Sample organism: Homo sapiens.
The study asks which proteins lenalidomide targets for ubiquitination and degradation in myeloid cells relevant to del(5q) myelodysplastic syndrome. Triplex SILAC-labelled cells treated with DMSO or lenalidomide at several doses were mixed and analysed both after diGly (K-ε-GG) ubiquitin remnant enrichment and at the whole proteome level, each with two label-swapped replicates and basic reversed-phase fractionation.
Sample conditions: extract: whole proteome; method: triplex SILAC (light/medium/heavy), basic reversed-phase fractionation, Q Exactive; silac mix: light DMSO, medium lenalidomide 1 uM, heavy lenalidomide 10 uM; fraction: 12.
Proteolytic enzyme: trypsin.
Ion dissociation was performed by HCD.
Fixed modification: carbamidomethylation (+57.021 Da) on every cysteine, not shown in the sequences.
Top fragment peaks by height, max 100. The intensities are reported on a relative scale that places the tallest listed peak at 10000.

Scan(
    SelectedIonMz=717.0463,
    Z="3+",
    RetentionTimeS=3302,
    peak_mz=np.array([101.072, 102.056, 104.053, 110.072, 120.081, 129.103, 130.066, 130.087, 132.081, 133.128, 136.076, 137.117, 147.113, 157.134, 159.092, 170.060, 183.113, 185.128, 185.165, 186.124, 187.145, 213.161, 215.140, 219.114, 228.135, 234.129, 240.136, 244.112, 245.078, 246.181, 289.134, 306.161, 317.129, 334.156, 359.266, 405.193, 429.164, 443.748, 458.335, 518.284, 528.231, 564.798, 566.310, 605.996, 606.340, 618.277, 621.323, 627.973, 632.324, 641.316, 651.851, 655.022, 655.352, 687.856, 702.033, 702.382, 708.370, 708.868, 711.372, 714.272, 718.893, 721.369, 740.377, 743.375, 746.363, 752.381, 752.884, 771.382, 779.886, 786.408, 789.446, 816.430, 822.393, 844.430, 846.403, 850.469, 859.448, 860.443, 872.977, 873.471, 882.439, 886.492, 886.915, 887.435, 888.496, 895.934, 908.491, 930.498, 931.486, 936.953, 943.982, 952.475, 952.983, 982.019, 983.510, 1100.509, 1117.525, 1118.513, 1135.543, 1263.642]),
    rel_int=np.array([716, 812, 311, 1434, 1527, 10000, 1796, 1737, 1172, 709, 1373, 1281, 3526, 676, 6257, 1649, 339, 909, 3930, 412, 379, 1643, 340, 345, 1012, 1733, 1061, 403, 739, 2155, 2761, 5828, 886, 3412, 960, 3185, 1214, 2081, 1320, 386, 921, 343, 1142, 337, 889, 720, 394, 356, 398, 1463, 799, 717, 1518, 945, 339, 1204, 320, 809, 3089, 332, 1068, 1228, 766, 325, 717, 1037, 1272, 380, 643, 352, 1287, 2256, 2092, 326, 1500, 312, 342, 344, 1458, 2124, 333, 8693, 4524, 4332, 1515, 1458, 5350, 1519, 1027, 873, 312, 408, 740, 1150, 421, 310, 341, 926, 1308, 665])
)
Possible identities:
1. WFALKESGSEKPSEDVLVK - 99%
Mods: none
Elemental formula: C98H153N23O31
Monoisotopic mass: 2148.1103 Da
Bond coverage: 13 of 18
Source protein: A-kinase anchor protein 17A (AKAP17A, Q02040)
Taxon: Homo sapiens
Residues whose order the peaks leave open: S7-E10, S13-D15
Interpreted peaks: imm. E at 102.056, imm. F at 120.081, y1-H2O+ at 129.103, y1-NH3+ at 130.087, y1+ at 147.113, AL-CO internal at 157.134, imm. W at 159.092, AL internal at 185.128, VL-CO internal at 185.165, VL internal at 213.161, FA internal at 219.114, ED internal at 245.078, y2+ at 246.181, a2+ at 306.161, b2+ at 334.156, y3+ at 359.266, b3+ at 405.193, PSED internal at 429.164, y8++ at 443.748, y4+ at 458.335, b4+ at 518.284, PSEDV internal at 528.231, y17+++ at 605.996, b11++ at 632.324, PSEDVL internal at 641.316, y18+++ at 655.022, y18+++ isotope at 655.352, y13++ at 687.856, precursor-NH3+++ at 711.372, y14-H2O++ at 743.375, y14++ at 752.381, y14++ isotope at 752.884, b14-H2O++ at 779.886, y7+ at 789.446, y15++ at 816.430, b7-H2O+ at 844.430, b15++ at 846.403, y16++ at 872.977, y16++ isotope at 873.471, y8+ at 886.492, b16++ at 895.934, y17++ at 908.491, b17++ at 952.475, b17++ isotope at 952.983, y18++ at 982.019, b10-H2O+ at 1117.525, b10-NH3+ at 1118.513, b10+ at 1135.543, b11+ at 1263.642